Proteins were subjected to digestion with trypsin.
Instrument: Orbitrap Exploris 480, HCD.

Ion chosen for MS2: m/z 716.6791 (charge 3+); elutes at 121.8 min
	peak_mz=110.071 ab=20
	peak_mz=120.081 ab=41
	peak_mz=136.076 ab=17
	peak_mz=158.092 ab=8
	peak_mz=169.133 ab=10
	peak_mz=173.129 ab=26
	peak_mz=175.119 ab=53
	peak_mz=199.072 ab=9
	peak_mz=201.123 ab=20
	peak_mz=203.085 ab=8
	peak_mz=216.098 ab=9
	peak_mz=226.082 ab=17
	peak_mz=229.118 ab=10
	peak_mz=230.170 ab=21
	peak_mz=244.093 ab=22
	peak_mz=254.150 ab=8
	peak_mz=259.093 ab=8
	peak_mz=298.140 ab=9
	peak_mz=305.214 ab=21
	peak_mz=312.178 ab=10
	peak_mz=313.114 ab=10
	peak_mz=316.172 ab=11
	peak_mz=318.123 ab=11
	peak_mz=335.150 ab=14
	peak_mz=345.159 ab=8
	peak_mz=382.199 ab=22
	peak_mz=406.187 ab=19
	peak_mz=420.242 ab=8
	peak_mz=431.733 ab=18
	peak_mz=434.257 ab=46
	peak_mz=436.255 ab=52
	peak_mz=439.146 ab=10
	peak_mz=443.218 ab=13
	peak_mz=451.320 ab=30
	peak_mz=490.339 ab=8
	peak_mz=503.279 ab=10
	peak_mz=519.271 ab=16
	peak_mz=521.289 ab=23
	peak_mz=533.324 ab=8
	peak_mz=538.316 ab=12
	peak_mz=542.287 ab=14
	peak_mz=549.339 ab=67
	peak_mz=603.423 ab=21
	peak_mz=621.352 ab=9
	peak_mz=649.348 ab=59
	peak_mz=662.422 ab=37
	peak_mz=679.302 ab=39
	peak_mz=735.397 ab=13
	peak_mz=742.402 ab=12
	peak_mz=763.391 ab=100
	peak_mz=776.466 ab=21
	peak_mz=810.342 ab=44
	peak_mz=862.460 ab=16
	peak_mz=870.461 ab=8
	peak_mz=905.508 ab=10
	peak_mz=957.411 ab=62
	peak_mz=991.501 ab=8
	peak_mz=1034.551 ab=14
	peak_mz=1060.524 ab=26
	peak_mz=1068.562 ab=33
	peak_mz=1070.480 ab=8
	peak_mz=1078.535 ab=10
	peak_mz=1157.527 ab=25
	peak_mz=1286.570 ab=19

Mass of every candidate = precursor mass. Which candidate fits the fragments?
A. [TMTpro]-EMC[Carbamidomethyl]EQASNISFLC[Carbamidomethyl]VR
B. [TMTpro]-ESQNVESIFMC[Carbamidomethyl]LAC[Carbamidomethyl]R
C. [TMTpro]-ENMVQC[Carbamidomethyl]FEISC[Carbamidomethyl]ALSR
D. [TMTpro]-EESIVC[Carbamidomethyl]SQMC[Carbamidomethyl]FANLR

Candidate B.

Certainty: very strong
Fragment annotation: 763.391 -> b(4), 957.411 -> y(7), 649.348 -> b(3), 175.119 -> y(1), 434.257 -> b(1), 810.342 -> y(6), 120.081 -> immonium F, 679.302 -> y(5), 173.129 -> int(SI-CO), 1060.524 -> b(7)-H2O, 1157.527 -> y(9), 521.289 -> b(2), 305.214 -> tag ion, 201.123 -> int(SI), 1286.570 -> y(10), 406.187 -> y(3), 862.460 -> b(5), 519.271 -> y(4), 335.150 -> y(2), 735.397 -> a(4), 318.123 -> y(2)-NH3, 439.146 -> int(FMC[Carbamidomethyl]), 503.279 -> b(2)-H2O, 1078.535 -> b(7), 229.118 -> int(VE), 216.098 -> int(SQ), 621.352 -> a(3), 345.159 -> int(C[Carbamidomethyl]LA), 991.501 -> b(6), 158.092 -> y(1)-NH3